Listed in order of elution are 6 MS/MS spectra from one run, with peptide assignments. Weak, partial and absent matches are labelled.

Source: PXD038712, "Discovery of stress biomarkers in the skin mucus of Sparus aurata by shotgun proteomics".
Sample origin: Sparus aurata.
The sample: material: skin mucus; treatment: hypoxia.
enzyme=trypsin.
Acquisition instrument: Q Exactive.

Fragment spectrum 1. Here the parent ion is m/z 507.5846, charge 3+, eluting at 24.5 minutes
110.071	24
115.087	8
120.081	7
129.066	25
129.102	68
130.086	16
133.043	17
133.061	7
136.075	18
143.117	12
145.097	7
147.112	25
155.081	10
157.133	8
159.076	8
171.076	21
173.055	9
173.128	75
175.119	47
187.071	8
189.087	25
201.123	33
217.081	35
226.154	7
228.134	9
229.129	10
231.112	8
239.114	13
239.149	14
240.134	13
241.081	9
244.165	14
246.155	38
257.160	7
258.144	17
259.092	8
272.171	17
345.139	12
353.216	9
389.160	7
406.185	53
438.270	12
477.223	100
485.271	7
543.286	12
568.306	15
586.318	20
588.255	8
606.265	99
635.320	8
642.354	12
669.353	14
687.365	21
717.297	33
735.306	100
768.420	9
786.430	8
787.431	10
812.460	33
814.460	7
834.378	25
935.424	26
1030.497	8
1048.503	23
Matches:
1. TDQKLTVEEAC(cam)AR, 99%
Modifications: carbamidomethylation on C11
Molecular formula: C61H105N19O24S
Backbone bonds with an ion: 11 of 12
Protein match: Desmoplakin b (LOC115591463, A0A671W225)
Explained peaks:
* 133.043 = Imm-C(cam)
* 173.128 = TV-CO internal
* 175.119 = y1+
* 189.087 = a2+
* 201.123 = TV internal
* 217.081 = b2+
* 229.129 = y2-NH3+
* 239.114 = y4++
* 241.081 = EE-H2O internal
* 246.155 = y2+
* 257.160 = QK internal
* 259.092 = EE internal
* 345.139 = b3+
* 389.160 = y3-NH3+
* 406.185 = y3+
* 477.223 = y4+
* 485.271 = DQKL internal
* 568.306 = b5-H2O+
* 586.318 = b5+
* 588.255 = y5-H2O+
* 606.265 = y5+
* 669.353 = b6-H2O+
* 687.365 = b6+
* 717.297 = y6-H2O+
* 735.306 = y6+
* 768.420 = b7-H2O+
* 786.430 = b7+
* 834.378 = y7+
* 935.424 = y8+
* 1030.497 = y9-H2O+
* 1048.503 = y9+

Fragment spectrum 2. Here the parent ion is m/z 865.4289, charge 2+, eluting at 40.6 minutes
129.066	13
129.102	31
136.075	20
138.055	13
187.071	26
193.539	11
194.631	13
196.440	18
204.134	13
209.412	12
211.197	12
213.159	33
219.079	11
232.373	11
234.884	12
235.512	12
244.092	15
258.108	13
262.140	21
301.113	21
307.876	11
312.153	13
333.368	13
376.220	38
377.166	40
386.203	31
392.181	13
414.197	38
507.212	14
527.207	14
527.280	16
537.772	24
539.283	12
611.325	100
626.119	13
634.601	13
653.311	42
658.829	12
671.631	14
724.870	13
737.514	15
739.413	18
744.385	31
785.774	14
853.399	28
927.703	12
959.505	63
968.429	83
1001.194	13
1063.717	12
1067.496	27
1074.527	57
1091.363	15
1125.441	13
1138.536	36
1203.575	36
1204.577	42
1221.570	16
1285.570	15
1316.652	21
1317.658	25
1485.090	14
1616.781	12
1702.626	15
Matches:
1. QRIEC(cam)ADLNGQNRR, 60%
2. QQRLTM(ox)SRYFNNR, 10%
More than one peptide fits the precursor and some of the fragments.
Explained peaks for the first candidate:
* 744.385 = y6+
* 1203.575 = y10+
* 1204.577 = y10+ iso1
* 1285.570 = b11+
Likely also present: GEADAM(ox)AVDGGEAYTAGK, 2+, precursor 864.87. Ions: b2+ 187.071, y2+ 204.134, b3+ 258.108, y4+ 376.220, y5+ 539.283, y9+ 853.399, y10+ 968.429, y11+ 1067.496, y12+ 1138.536

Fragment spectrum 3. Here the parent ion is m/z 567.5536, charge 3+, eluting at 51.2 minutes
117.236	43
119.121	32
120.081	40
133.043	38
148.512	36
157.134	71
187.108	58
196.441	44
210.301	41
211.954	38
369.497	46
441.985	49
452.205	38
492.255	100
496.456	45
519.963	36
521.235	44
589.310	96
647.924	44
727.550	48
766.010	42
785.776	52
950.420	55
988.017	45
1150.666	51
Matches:
1. DGNDFDC(cam)QC(cam)PPGYR, 60%
Explained peaks:
* 120.081 = Imm-F
* 133.043 = Imm-C(cam)
* 492.255 = y4+
* 589.310 = y5+

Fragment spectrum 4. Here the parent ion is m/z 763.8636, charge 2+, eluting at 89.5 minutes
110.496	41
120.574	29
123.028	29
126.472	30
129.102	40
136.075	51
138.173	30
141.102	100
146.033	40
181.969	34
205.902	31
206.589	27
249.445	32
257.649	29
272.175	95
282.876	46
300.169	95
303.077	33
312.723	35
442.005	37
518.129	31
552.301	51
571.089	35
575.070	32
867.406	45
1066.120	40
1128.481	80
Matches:
1. IWVTC(cam)DEAYELK, 90%
Modifications: carbamidomethylation on C5
Molecular formula: C69H103N15O22S
Backbone bonds with an ion: 4 of 11
Explained peaks:
* 129.102 = y1-H2O+
* 136.075 = Imm-Y
* 272.175 = a2+
* 300.169 = b2+
* 552.301 = y4+
* 867.406 = y7+
* 1128.481 = y9+

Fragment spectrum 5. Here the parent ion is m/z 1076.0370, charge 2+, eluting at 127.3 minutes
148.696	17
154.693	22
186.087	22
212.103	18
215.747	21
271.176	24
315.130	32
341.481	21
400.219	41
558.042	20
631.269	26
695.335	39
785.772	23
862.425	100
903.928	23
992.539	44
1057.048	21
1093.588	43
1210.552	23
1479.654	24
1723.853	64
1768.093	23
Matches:
1. GAGIEPGPDTYTALLNAYAEK, 90%
Modifications: none
Molecular formula: C96H147N23O33
Backbone bonds with an ion: 5 of 20
Protein match: Leucine rich pentatricopeptide repeat containing (LRPPRC, A0A671YBL8)
Explained peaks:
* 186.087 = b3+
* 631.269 = PGPDTY internal
* 695.335 = y6+
* 862.425 = y16++
* 992.539 = y9+
* 1093.588 = y10+
* 1723.853 = y16+

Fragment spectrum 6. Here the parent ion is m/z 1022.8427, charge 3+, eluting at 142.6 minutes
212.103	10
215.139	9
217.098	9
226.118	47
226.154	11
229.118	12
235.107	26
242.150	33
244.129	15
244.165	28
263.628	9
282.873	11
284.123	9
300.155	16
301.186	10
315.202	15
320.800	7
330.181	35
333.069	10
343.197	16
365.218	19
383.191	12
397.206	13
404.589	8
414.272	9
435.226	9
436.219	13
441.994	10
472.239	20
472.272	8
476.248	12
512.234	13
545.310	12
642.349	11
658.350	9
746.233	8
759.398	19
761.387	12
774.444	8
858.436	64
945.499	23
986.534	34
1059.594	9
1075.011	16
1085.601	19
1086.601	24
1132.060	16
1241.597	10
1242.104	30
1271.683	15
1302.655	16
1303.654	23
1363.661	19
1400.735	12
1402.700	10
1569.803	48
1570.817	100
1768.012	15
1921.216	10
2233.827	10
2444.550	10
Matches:
1. ATAVELGYLTEEQFDQWVKPSEMLGPK, 99%
Modifications: none
Molecular formula: C139H212N32O44S
Backbone bonds with an ion: 15 of 26
Protein match: Fumarate hydratase, mitochondrial (FH, A0A671VNF3)
Explained peaks:
* 226.118 = b3-H2O+
* 226.154 = y2-H2O+
* 244.129 = b3+
* 244.165 = y2+
* 300.155 = AVE internal
* 301.186 = y3+
* 315.202 = a4+
* 343.197 = b4+
* 414.272 = y4+
* 435.226 = GYLT internal
* 472.239 = b5+
* 545.310 = y5+
* 642.349 = b7+
* 761.387 = y7+
* 858.436 = y8+
* 986.534 = y9+
* 1075.011 = y18++
* 1085.601 = y10+
* 1086.601 = y10+ iso1
* 1241.597 = y21++
* 1271.683 = y11+
Likely also present: FSLQPAVEDISVTWDLPK, 2+, precursor 1023.03. Ions: b2+ 235.107, y4+ 472.272, b4+ 476.248, y5+ 658.350, y6+ 759.398, y8+ 945.499, y11+ 1302.655, y14+ 1569.803